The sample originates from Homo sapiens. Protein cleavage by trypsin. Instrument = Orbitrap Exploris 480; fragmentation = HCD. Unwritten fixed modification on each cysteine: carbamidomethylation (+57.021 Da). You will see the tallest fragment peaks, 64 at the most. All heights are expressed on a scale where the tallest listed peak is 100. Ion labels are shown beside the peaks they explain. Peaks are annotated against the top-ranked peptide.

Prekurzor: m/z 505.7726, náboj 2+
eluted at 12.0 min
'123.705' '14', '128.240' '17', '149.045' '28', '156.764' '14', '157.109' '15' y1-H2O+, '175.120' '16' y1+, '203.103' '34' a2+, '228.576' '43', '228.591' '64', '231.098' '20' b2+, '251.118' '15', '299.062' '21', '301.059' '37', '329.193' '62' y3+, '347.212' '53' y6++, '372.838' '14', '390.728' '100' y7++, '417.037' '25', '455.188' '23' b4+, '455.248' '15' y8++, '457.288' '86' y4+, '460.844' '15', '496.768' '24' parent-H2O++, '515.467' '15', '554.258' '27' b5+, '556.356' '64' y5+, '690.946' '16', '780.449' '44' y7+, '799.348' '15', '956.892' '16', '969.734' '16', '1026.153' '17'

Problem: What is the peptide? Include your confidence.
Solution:
1) TESHVKPGR	confident